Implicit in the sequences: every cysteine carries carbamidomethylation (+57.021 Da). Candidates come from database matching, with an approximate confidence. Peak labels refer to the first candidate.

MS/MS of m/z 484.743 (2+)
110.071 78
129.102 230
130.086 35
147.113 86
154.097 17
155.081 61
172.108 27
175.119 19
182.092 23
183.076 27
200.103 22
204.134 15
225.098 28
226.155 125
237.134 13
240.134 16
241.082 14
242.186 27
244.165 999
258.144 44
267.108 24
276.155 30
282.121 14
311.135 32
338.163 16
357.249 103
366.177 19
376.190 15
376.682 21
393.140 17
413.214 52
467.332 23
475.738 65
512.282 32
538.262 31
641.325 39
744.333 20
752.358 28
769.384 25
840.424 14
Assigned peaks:
y1 +K	147.11
y2 +E	276.16
y3 +H	413.21
y4 +V	512.28
y5 +E	641.33
y6 +Q	769.38
y7 +A	840.42
b2 +QA	200.10
y1-H2O	129.10
y1-NH3	130.09
y2-H2O	258.14
y6-NH3	752.36
y6-H2O^2	376.19
y6-NH3^2	376.68
b2-H2O	182.09
b2-NH3	183.08
b3-NH3	311.14
b5-H2O	538.26
b6-H2O^2	338.16
a2	172.11
precursor-H2O^2	475.74
int EVH	366.18
Imm-H	110.07
Assignment: QAQEVHEK - near certain, 99%
Modifications: none | Monoisotopic mass: 967.4723 Da | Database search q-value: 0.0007 | Measured neutral mass: 967.471 Da | Peptide ends: one end was not made by the enzyme

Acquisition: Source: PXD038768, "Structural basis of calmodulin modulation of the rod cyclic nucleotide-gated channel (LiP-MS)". The sample comes from Bos taurus. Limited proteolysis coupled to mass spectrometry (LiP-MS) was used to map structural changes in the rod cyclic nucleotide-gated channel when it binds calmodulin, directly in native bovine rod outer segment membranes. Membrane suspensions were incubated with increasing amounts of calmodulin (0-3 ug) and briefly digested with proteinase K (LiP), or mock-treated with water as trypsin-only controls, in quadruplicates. Experimental condition: material: rod outer segment membranes. The sample was digested using trypsin. Run on Orbitrap Exploris 480, fragmented with HCD.